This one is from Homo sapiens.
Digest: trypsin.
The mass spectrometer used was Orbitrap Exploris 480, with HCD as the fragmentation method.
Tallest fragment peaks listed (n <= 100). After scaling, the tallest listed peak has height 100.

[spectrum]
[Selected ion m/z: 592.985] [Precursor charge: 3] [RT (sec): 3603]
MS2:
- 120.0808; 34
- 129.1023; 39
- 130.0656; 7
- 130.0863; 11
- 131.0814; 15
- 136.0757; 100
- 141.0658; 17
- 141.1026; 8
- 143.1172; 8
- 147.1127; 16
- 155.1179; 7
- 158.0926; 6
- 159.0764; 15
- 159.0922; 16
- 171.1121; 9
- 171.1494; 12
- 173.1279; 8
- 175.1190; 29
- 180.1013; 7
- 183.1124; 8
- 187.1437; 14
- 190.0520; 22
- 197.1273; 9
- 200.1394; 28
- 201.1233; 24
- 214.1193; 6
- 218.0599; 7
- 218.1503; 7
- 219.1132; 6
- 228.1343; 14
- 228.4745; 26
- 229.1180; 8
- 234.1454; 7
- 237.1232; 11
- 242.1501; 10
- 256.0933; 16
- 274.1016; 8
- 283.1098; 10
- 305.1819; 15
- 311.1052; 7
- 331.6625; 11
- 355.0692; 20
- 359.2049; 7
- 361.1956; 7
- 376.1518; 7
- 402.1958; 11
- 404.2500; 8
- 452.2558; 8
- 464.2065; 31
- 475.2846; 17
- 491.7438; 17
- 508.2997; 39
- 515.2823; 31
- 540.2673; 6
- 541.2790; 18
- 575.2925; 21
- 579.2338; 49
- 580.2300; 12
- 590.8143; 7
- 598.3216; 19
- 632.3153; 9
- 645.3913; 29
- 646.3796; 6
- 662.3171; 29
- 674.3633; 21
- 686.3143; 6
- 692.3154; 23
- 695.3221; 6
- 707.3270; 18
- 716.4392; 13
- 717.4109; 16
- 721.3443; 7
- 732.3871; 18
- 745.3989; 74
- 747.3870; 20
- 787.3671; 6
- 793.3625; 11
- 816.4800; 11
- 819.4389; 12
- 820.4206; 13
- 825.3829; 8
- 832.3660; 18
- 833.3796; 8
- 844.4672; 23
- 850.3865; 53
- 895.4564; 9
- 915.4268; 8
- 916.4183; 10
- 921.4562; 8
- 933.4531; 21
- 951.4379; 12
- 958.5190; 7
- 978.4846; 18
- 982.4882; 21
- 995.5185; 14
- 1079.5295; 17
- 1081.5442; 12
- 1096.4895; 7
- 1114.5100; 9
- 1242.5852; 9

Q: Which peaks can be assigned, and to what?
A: 745.3989 is b7+; 129.1023 is y1-H2O+; 120.0808 is imm. F; 645.3913 is y7+; 844.4672 is b8+; 674.3633 is b6+; 575.2925 is b5+; 475.2846 is y5+; 147.1127 is y1+; 305.1819 is y3+; 716.4392 is y8+; 819.4389 is y9+; 130.0863 is y1-NH3+; 404.2500 is y4+; 958.5190 is b9+; 361.1956 is b3+; 234.1454 is y2+

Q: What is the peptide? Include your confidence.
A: FGRVDVAVNCAGIAVASK (confidence 99%)
Another precursor seems to contribute: KGTDIM[+15.9949]YTGTLDCWR, charge 3, m/z 592.61; its peaks: 175.1190 is y1+; 402.1958 is b4+; 464.2065 is y3+; 515.2823 is b5+; 579.2338 is y4+; 662.3171 is b6+; 692.3154 is y5+; 793.3625 is y6+; 825.3829 is b7+; 850.3865 is y7+; 951.4379 is y8+